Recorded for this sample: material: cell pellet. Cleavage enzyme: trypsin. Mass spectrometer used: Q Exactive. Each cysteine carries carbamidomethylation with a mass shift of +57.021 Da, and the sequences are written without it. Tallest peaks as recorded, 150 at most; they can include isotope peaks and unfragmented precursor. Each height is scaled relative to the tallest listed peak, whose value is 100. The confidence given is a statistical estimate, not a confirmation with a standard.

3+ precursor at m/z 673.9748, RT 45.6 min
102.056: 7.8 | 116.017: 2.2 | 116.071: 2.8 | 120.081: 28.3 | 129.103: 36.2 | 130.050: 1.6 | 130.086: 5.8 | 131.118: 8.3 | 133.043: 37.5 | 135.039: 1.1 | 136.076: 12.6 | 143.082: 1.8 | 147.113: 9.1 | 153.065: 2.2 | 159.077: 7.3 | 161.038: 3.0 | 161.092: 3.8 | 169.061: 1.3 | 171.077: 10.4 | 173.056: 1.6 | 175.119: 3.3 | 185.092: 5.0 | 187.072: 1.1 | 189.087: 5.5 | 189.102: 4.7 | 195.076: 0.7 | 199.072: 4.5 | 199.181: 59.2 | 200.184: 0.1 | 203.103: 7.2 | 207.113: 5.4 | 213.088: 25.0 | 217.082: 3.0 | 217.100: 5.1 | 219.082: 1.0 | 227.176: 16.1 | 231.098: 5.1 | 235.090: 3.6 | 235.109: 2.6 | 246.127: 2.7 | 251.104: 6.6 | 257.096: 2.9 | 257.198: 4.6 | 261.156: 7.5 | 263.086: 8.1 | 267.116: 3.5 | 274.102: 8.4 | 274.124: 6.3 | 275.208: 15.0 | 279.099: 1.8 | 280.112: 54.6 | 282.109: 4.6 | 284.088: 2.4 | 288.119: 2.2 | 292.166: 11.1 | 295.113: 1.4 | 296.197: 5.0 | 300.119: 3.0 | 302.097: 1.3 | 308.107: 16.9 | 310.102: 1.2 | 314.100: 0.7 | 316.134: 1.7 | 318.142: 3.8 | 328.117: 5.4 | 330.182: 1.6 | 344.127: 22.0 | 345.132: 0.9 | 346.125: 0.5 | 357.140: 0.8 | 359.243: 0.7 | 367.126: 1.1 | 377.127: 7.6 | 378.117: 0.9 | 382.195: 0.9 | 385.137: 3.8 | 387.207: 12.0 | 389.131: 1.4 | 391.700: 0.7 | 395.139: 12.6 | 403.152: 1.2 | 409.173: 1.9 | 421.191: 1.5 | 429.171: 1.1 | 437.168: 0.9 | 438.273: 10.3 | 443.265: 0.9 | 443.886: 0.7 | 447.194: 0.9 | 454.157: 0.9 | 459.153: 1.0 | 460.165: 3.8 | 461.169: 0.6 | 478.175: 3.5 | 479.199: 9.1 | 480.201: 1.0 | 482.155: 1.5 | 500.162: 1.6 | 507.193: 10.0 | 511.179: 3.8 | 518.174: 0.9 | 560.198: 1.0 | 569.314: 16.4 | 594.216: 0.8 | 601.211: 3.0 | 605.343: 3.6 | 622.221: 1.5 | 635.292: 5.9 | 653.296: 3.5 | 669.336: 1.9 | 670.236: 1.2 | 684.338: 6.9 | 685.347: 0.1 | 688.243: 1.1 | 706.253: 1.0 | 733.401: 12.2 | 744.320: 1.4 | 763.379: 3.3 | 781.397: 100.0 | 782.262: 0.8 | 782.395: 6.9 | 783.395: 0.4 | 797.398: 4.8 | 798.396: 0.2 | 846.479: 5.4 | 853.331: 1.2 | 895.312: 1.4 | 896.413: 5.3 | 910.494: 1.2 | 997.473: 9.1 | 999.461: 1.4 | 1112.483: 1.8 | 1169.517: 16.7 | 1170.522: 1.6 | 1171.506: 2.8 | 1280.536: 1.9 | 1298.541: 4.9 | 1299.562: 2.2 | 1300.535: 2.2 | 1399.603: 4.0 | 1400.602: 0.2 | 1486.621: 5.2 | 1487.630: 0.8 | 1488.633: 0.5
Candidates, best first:
* ILCFSTEGDTDPDMYKK | 0.99
PTMs: only the fixed ones | Formula: C87H134N20O31S2 | Precursor error: +3.0 ppm | Bond coverage: 15 of 16 | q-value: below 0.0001 | Source protein: Diaminopropionate ammonia-lyase (HMPREF9195_01607, A0AA87TG86) | Order not shown by the fragments: none
What each peak is:
* 102.056 = E immonium
* 120.081 = F immonium
* 129.103 = y1-18
* 130.086 = y1-17
* 133.043 = C(cam) immonium
* 136.076 = Y immonium
* 147.113 = y1
* 161.092 = internal ST-28
* 169.061 = internal EG-18
* 171.077 = internal ST-18
* 173.056 = internal GD
* 185.092 = internal DP-28
* 187.072 = internal EG
* 189.087 = internal ST
* 199.072 = internal DT-18
* 199.181 = a2
* 200.184 = a2 13C
* 203.103 = internal TE-28
* 207.113 = internal FS-28
* 213.088 = internal DP
* 217.082 = internal DT
* 227.176 = b2
* 231.098 = internal TE
* 235.109 = internal FS
* 246.127 = internal LC-28
* 257.198 = y2-18
* 267.116 = internal MY-28
* 274.124 = internal LC
* 275.208 = y2
* 280.112 = internal CF-28
* 284.088 = internal EGD-18
* 288.119 = internal TEG
* 292.166 = internal YK
* 295.113 = internal MY
* 302.097 = internal EGD
* 308.107 = internal CF
* 328.117 = internal DPD
* 344.127 = internal PDM
* 345.132 = internal PDM 13C
* 377.127 = internal CFS-18
* 382.195 = y6-18^2+
* 387.207 = b3
* 389.131 = internal GDTD
* 395.139 = internal CFS
* 421.191 = internal LCF
* 438.273 = y3
* 459.153 = internal DPDM
* 507.193 = internal PDMY
* 569.314 = y4
* 635.292 = internal PDMYK
* 684.338 = y5
* 685.347 = y5 13C
* 763.379 = y6-18
* 781.397 = y6
* 782.395 = y6 13C
* 783.395 = y6 13C2
* 896.413 = y7
* 997.473 = y8
* 1112.483 = y9
* 1169.517 = y10
* 1170.522 = y10 13C
* 1280.536 = y11-18
* 1298.541 = y11
* 1399.603 = y12
* 1400.602 = y12 13C
* 1486.621 = y13
* 1487.630 = y13 13C
* 1488.633 = y13 13C2
Apparently also in the isolation window: SADYIQYM(ox)LAR, charge 2, m/z 673.83; its peaks: b2 159.077, y1 175.119, b3 274.102, y3 359.243, b4 437.168, y5 669.336, y6 797.398